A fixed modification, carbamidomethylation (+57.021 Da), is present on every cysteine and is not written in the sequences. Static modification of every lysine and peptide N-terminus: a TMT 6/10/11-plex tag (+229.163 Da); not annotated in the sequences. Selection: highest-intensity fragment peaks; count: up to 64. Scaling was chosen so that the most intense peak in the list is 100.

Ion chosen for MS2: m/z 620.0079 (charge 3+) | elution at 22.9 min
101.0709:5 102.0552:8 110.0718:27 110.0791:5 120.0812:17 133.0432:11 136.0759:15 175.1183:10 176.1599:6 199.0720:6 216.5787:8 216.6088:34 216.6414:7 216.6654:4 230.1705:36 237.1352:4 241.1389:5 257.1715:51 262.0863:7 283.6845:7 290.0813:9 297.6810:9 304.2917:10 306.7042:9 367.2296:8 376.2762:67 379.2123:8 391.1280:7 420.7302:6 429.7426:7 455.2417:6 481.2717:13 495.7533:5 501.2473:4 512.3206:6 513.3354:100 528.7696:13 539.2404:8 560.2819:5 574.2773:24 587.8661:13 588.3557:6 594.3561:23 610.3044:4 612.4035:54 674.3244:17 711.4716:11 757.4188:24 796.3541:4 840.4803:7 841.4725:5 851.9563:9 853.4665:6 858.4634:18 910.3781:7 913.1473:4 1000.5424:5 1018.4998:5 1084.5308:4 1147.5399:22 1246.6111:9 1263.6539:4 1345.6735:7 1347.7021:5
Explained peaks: y1 +K at 376.28; y2 +H at 513.34; y2++ at 257.17; y3 +V at 612.40; y3++ at 306.70; y4 +V at 711.47; y6 +CE at 1000.54; b1 +H at 367.23; b2 +N at 481.27; b2++ at 241.14; b3 +L at 594.36; b3++ at 297.68; b4 +Y at 757.42; b4++ at 379.21; b5 +T at 858.46; b5++ at 429.74; b6 +C at 1018.50; b7 +E at 1147.54; b7++ at 574.28; b8 +V at 1246.61; b9 +V at 1345.67; b5-H2O++ at 420.73; int(VH) at 237.14; int(TC) at 262.09; int(CE) at 290.08; int(TCE) at 391.13; immonium E at 102.06; immonium H at 110.07; immonium C(cam) at 133.04; immonium Y at 136.08; tag ion at 230.17
Proposed peptide: HNLYTCEVVHK - high
Mods: only the fixed ones; Calculated mass: 1856.9973 Da; Bonds covered: 10 of 10; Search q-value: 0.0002; Neutral mass: 1857.002 Da; Residues the ladder does not order: none

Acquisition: Derived from Rattus norvegicus. Experimental condition: material: adenohypophysis; multiplexed conditions: negative control and GnRH (gonadorelin) treated. Protein digestion was performed with trypsin. Spectra were recorded on Q Exactive HF using HCD fragmentation.